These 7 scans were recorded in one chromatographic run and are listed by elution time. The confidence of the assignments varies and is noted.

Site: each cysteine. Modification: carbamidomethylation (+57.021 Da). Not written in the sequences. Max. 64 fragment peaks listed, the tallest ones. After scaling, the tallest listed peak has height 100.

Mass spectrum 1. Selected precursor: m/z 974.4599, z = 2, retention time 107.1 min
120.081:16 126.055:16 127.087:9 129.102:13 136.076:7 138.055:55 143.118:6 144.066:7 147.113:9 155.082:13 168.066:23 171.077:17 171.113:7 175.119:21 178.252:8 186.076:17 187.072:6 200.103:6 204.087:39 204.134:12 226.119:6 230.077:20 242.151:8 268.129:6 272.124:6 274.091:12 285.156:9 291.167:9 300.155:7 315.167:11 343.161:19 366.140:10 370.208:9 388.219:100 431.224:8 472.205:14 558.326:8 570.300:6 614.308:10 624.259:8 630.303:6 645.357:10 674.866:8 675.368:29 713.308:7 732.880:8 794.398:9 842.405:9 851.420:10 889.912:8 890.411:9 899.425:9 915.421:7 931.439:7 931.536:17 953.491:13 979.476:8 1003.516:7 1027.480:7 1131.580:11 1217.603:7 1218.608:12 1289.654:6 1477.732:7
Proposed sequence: [Carbamyl]-EGLETSASGAEDLSGLPSGK [strong]
Elemental formula: C79H130N22O35
Species: Homo sapiens
Neutral mass: 1946.905 Da
Peak assignments:
120.081 16 ?
126.055 16 ?
127.087 9 ?
129.102 13 y1-18
136.076 7 ?
138.055 55 ?
143.118 6 ?
144.066 7 ?
147.113 9 y1
155.082 13 ?
168.066 23 ?
171.077 17 ?
171.113 7 ?
175.119 21 ?
178.252 8 ?
186.076 17 ?
187.072 6 ?
200.103 6 ?
204.087 39 ?
204.134 12 y2
226.119 6 ?
230.077 20 b2
242.151 8 ?
268.129 6 ?
272.124 6 ?
274.091 12 ?
285.156 9 ?
291.167 9 y3
300.155 7 internal GLE
315.167 11 a3
343.161 19 b3
366.140 10 ?
370.208 9 y4-18
388.219 100 y4
431.224 8 ?
472.205 14 b4
558.326 8 y6
570.300 6 ?
614.308 10 ?
624.259 8 ?
630.303 6 ?
645.357 10 y7
674.866 8 ?
675.368 29 ?
713.308 7 b7-18
732.880 8 ?
794.398 9 ?
842.405 9 ?
851.420 10 y18-17(2+)
889.912 8 ?
890.411 9 ?
899.425 9 ?
915.421 7 ?
931.439 7 ?
931.536 17 ?
953.491 13 ?
979.476 8 ?
1003.516 7 ?
1027.480 7 ?
1131.580 11 ?
1217.603 7 y13
1218.608 12 ?
1289.654 6 ?
1477.732 7 ?

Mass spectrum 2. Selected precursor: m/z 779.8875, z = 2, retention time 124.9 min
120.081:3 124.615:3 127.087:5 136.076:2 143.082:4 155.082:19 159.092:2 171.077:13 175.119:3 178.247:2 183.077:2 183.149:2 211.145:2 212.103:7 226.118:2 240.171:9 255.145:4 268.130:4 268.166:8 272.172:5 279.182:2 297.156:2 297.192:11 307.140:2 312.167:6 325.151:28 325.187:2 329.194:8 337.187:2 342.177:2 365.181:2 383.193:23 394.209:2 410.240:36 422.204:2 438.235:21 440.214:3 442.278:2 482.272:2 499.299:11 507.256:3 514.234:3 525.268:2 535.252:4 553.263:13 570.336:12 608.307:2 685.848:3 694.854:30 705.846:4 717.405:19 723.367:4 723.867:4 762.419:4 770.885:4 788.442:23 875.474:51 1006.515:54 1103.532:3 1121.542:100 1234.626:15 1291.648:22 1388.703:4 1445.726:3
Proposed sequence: P[Oxidation]GPGIDMSAFAGLGPR [very strong]
Elemental formula: C68H107N19O21S
Species: Homo sapiens
Neutral mass: 1557.760 Da
Peak assignments:
120.081 3 immonium F
124.615 3 ?
127.087 5 internal GP-28
136.076 2 ?
143.082 4 a2
155.082 19 internal GP
159.092 2 ?
171.077 13 b2
175.119 3 y1
178.247 2 ?
183.077 2 ?
183.149 2 ?
211.145 2 ?
212.103 7 internal GPG
226.118 2 ?
240.171 9 ?
255.145 4 y2-17
268.130 4 b3
268.166 8 internal PGI
272.172 5 y2
279.182 2 ?
297.156 2 a4
297.192 11 ?
307.140 2 b4-18
312.167 6 y3-17
325.151 28 b4
325.187 2 internal GPGI
329.194 8 y3
337.187 2 ?
342.177 2 ?
365.181 2 ?
383.193 23 internal PGID
394.209 2 ?
410.240 36 a5
422.204 2 ?
438.235 21 b5
440.214 3 ?
442.278 2 y4
482.272 2 y5-17
499.299 11 y5
507.256 3 ?
514.234 3 internal PGIDM
525.268 2 a6
535.252 4 b6-18
553.263 13 b6
570.336 12 y6
608.307 2 ?
685.848 3 y14-18(2+)
694.854 30 y14(2+)
705.846 4 ?
717.405 19 y7
723.367 4 y15(2+)
723.867 4 y15(2+) 13C
762.419 4 ?
770.885 4 p-18(2+)
788.442 23 y8
875.474 51 y9
1006.515 54 y10
1103.532 3 y11-18
1121.542 100 y11
1234.626 15 y12
1291.648 22 y13
1388.703 4 y14
1445.726 3 y15

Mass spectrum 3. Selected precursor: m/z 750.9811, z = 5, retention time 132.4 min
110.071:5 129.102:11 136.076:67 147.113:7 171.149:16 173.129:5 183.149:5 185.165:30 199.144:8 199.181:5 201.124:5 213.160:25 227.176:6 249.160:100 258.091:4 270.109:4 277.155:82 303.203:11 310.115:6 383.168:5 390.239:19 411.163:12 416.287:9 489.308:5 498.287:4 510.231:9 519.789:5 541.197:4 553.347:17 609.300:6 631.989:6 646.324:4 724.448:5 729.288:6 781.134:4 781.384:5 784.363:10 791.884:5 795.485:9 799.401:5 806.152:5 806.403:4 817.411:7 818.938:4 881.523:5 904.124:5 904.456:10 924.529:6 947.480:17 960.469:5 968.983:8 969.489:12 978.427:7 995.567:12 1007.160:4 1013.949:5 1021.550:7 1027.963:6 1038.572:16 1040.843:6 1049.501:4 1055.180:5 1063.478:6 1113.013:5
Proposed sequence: unknown
Neutral mass: 3749.869 Da

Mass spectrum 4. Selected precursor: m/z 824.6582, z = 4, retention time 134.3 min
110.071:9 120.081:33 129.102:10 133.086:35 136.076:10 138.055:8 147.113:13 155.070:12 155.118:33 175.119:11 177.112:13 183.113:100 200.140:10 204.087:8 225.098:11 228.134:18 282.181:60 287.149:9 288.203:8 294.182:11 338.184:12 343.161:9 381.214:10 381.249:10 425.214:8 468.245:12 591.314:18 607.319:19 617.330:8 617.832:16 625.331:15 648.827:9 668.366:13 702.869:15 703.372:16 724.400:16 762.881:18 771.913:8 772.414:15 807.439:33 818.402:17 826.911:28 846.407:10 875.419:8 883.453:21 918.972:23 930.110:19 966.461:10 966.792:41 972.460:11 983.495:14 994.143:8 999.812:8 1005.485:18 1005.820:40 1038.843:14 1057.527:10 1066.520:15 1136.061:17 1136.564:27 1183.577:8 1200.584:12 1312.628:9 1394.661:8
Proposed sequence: [Delta:H(2)C(2)]-VGVVQYSHEGTFEAIQLDDERIDSLSSFK [strong]
Species: Homo sapiens
Neutral mass: 3294.604 Da
Peak assignments:
110.071 9 immonium H
120.081 33 immonium F
129.102 10 y1-18
133.086 35 ?
136.076 10 immonium Y
138.055 8 ?
147.113 13 y1
155.070 12 ?
155.118 33 a2
175.119 11 ?
177.112 13 ?
183.113 100 b2
200.140 10 internal VQ-28
204.087 8 ?
225.098 11 internal SH
228.134 18 internal VQ
282.181 60 b3
287.149 9 ?
288.203 8 ?
294.182 11 y2
338.184 12 ?
343.161 9 ?
381.214 10 y3
381.249 10 b4
425.214 8 ?
468.245 12 y4
591.314 18 y10(2+)
607.319 19 ?
617.330 8 ?
617.832 16 ?
625.331 15 ?
648.827 9 y11(2+)
668.366 13 y6
702.869 15 ?
703.372 16 ?
724.400 16 ?
762.881 18 y13(2+)
771.913 8 ?
772.414 15 ?
807.439 33 ?
818.402 17 y14-17(2+)
826.911 28 y14(2+)
846.407 10 y22(3+)
875.419 8 y23(3+)
883.453 21 y15(2+)
918.972 23 y16(2+)
930.110 19 ?
966.461 10 ?
966.792 41 ?
972.460 11 ?
983.495 14 y17(2+)
994.143 8 ?
999.812 8 ?
1005.485 18 y26(3+)
1005.820 40 y26(3+) 13C
1038.843 14 ?
1057.527 10 ?
1066.520 15 ?
1136.061 17 y20(2+)
1136.564 27 y20(2+) 13C
1183.577 8 b11
1200.584 12 b21(2+)
1312.628 9 y23(2+)
1394.661 8 ?

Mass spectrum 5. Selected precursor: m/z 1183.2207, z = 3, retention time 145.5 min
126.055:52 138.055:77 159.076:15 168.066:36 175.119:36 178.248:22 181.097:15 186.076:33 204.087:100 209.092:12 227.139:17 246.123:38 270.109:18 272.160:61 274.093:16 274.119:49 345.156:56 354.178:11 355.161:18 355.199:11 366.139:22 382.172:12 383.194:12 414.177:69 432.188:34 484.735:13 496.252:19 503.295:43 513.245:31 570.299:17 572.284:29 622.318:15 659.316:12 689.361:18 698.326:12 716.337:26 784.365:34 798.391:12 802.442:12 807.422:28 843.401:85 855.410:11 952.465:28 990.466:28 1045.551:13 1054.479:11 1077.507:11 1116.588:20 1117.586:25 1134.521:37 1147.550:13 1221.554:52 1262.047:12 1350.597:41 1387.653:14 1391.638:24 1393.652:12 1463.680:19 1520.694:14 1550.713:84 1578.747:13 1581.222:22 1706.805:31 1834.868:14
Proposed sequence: MLEAYN[Deamidated]LTEKN[Deamidated]FASVQGVSLESGSFPSYSAYR [weak] / MLEAYN[Deamidated]LTEKNFASVQ[Deamidated]GVSLESGSFPSYSAYR [very weak] / MLEAYNLTEKN[Deamidated]FASVQ[Deamidated]GVSLESGSFPSYSAYR [very weak]
Neutral mass: 3546.640 Da
Peak assignments for the leading candidate:
126.055 52 ?
138.055 77 ?
159.076 15 ?
168.066 36 ?
175.119 36 y1
178.248 22 ?
181.097 15 ?
186.076 33 ?
204.087 100 ?
209.092 12 ?
227.139 17 ?
246.123 38 ?
270.109 18 ?
272.160 61 ?
274.093 16 ?
274.119 49 ?
345.156 56 ?
354.178 11 ?
355.161 18 ?
355.199 11 ?
366.139 22 ?
382.172 12 ?
383.194 12 ?
414.177 69 ?
432.188 34 ?
484.735 13 ?
496.252 19 y4
503.295 43 ?
513.245 31 ?
570.299 17 ?
572.284 29 ?
622.318 15 ?
659.316 12 y5
689.361 18 ?
698.326 12 ?
716.337 26 ?
784.365 34 ?
798.391 12 ?
802.442 12 ?
807.422 28 ?
843.401 85 y7
855.410 11 ?
952.465 28 ?
990.466 28 y8
1045.551 13 ?
1054.479 11 ?
1077.507 11 y9
1116.588 20 ?
1117.586 25 ?
1134.521 37 y10
1147.550 13 ?
1221.554 52 y11
1262.047 12 ?
1350.597 41 y12
1387.653 14 ?
1391.638 24 ?
1393.652 12 ?
1463.680 19 y13
1520.694 14 ?
1550.713 84 y14
1578.747 13 y29-18(2+)
1581.222 22 ?
1706.805 31 y16
1834.868 14 y17

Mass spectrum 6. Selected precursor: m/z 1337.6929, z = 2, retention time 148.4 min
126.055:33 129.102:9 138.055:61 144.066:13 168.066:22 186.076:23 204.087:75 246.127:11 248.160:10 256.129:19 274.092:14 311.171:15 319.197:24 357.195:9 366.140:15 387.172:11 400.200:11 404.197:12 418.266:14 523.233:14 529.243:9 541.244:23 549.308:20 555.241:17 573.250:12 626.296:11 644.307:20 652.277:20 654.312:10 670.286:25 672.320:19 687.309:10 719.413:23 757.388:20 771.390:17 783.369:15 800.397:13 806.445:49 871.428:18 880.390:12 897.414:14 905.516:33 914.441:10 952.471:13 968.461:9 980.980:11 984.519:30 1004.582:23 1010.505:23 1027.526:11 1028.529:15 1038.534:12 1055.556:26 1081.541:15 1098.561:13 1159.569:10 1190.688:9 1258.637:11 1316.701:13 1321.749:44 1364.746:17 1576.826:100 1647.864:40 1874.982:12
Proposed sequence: TGPMK[Carbamyl]EINLAPDSSSVVVSGLMVATK [strong]
Elemental formula: C114H196N30O39S2
Species: Homo sapiens
Neutral mass: 2673.371 Da
Peak assignments:
126.055 33 ?
129.102 9 y1-18
138.055 61 ?
144.066 13 ?
168.066 22 ?
186.076 23 ?
204.087 75 ?
246.127 11 ?
248.160 10 y2
256.129 19 b3
274.092 14 ?
311.171 15 ?
319.197 24 y3
357.195 9 ?
366.140 15 ?
387.172 11 b4
400.200 11 internal PMK[Carbamyl]
404.197 12 ?
418.266 14 y4
523.233 14 ?
529.243 9 internal PMK[Carbamyl]E
541.244 23 b5-17
549.308 20 y5
555.241 17 ?
573.250 12 internal PDSSSV
626.296 11 ?
644.307 20 ?
652.277 20 ?
654.312 10 ?
670.286 25 b6-17
672.320 19 ?
687.309 10 b6
719.413 23 y7
757.388 20 ?
771.390 17 ?
783.369 15 b7-17
800.397 13 b7
806.445 49 y8
871.428 18 ?
880.390 12 ?
897.414 14 b8-17
905.516 33 y9
914.441 10 b8
952.471 13 ?
968.461 9 ?
980.980 11 ?
984.519 30 ?
1004.582 23 y10
1010.505 23 b9-17
1027.526 11 b9
1028.529 15 ?
1038.534 12 ?
1055.556 26 ?
1081.541 15 b10-17
1098.561 13 b10
1159.569 10 ?
1190.688 9 y12
1258.637 11 ?
1316.701 13 ?
1321.749 44 ?
1364.746 17 y14
1576.826 100 y16
1647.864 40 y17
1874.982 12 y19

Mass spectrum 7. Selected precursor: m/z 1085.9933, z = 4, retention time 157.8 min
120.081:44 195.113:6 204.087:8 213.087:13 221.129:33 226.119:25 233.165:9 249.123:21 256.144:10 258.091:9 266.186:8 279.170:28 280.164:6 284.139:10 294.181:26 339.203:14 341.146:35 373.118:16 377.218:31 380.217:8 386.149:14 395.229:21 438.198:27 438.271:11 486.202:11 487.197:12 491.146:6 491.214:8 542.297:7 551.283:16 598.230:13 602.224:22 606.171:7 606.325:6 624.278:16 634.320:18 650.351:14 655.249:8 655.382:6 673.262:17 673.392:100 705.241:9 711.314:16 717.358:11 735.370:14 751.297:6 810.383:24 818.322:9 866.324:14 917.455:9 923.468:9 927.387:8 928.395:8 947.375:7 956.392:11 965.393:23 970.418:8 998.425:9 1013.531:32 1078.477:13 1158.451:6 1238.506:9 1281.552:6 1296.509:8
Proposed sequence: FIDDMEDVLCPDPQIVCPDLPCQTDAPWPGGEPPVTFL [strong]
Elemental formula: C193H286N44O62S4
Species: Homo sapiens
Neutral mass: 4339.944 Da
Peak assignments:
120.081 44 immonium F
195.113 6 ?
204.087 8 ?
213.087 13 ?
221.129 33 ?
226.119 25 ?
233.165 9 a2
249.123 21 ?
256.144 10 ?
258.091 9 ?
266.186 8 ?
279.170 28 y2
280.164 6 ?
284.139 10 ?
294.181 26 internal PPV
339.203 14 internal PQI
341.146 35 internal DPQ
373.118 16 internal CPD
377.218 31 ?
380.217 8 y3
386.149 14 internal PCQ
395.229 21 internal PPVT
438.198 27 internal PDPQ
438.271 11 internal PQIV
486.202 11 internal LCPD
487.197 12 internal PCQT
491.146 6 internal DDME
491.214 8 b4
542.297 7 internal PPVTF
551.283 16 internal PDPQI
598.230 13 ?
602.224 22 internal PCQTD
606.171 7 ?
606.325 6 ?
624.278 16 internal PWPGGE
634.320 18 ?
650.351 14 internal PDPQIV
655.249 8 ?
655.382 6 y6-18
673.262 17 internal PCQTDA
673.392 100 y6
705.241 9 ?
711.314 16 internal PDLPCQ
717.358 11 ?
735.370 14 ?
751.297 6 b6
810.383 24 ?
818.322 9 ?
866.324 14 b7
917.455 9 ?
923.468 9 ?
927.387 8 ?
928.395 8 ?
947.375 7 b8-18
956.392 11 ?
965.393 23 b8
970.418 8 ?
998.425 9 ?
1013.531 32 y10
1078.477 13 b9
1158.451 6 ?
1238.506 9 b10
1281.552 6 ?
1296.509 8 ?

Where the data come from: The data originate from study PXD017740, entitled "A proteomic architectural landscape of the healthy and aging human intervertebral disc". Biological source: Homo sapiens. Sample conditions: material: intervertebral disc; extract: 4M guanidine hydrochloride extract, tryptic peptides; fraction: high pH reversed-phase fraction 2. Digestion protease: trypsin. The peptide ions were fragmented by HCD; the mass spectrometer was Orbitrap Fusion Lumos.